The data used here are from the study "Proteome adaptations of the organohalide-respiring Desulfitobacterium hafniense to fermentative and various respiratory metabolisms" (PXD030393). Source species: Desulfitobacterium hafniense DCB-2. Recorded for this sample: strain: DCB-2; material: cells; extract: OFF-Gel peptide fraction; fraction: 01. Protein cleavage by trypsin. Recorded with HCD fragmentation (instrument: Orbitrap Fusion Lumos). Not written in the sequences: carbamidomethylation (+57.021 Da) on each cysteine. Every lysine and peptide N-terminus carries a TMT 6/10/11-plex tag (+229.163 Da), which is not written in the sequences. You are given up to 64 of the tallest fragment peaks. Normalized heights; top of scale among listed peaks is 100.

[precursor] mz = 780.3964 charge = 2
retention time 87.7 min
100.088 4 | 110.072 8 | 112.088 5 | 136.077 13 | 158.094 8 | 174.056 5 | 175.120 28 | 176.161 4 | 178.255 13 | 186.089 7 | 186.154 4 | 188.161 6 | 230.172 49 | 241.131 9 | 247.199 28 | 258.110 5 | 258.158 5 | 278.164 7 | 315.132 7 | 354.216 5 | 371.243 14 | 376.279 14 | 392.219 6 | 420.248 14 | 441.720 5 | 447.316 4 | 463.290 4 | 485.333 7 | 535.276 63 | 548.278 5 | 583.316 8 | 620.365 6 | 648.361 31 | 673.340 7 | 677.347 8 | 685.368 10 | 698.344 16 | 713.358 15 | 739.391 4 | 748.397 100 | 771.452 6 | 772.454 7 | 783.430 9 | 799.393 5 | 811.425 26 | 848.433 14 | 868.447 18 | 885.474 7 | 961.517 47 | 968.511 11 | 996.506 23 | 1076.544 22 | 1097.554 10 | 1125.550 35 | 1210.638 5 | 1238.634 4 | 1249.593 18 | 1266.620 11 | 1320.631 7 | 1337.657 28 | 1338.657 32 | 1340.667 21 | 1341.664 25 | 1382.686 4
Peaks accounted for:
immonium R-NH3 112.088
immonium Y 136.077
y1-NH3 158.094
y1 175.120
whole tag 230.172
y2-CH4SO 258.158
int(GQE) 315.132
y3-CH4SO 371.243
b1 420.248
b2 535.276
a3 620.365
b3 648.361
y6-CH4SO 685.368
parent-CH4SO^2 748.397
a4 783.430
b4 811.425
y7-CH4SO 848.433
b5 868.447
y8-CH4SO 961.517
a6 968.511
b6 996.506
y9-CH4SO 1076.544
a7 1097.554
b7 1125.550
a8 1210.638
b8 1238.634
What it could be:
* W[+3.9949]DLYGQELM[+15.9949]R: probable, 90%
PTMs: oxidation to kynurenine on W1 and oxidation on M9
Elemental formula: C66[13C]4H107N16[15N]O21S
Calculated monoisotopic mass: 1558.7653 Da
Share of listed intensity explained: 60%
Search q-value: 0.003
Source protein: Proline--tRNA ligase (proS, B8FR28)
Taxon: Desulfitobacterium hafniense
Order not fixed by the main ion series: none